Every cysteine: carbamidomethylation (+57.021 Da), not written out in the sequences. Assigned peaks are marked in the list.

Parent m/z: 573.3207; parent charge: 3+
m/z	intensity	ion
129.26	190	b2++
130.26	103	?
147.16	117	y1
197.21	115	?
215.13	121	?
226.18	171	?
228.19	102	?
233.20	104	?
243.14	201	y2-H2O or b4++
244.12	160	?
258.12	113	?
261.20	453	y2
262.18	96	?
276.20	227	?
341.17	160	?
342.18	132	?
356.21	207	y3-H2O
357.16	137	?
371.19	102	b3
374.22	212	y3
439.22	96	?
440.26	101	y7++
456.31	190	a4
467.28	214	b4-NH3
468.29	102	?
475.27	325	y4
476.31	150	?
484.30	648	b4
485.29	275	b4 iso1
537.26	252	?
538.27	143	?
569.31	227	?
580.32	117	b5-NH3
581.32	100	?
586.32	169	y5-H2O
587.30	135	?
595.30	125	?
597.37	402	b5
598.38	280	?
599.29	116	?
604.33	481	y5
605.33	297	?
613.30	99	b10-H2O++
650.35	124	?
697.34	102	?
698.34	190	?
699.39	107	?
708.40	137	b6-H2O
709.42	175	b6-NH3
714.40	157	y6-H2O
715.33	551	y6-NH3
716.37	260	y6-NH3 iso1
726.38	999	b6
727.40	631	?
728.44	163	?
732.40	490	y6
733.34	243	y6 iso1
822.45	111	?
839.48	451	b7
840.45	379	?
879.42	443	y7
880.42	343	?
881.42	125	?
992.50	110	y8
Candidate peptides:
- KQNIIEIFQETLNK (0.99)
Precursor mass error: -0.4 ppm
Bonds covered: 12 of 13
Organism: Trichodesmium erythraeum
Measured neutral mass: 1716.940 Da
Residues whose order the peaks leave open: K1-Q2

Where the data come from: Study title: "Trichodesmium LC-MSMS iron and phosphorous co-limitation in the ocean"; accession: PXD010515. Origin (species): Trichodesmium erythraeum IMS101. Conditions of this sample: strain: IMS101. The peptides come from proteins digested with trypsin. Instrument = Orbitrap Fusion. Low-resolution MS/MS; allow 0.5 m/z on fragment masses.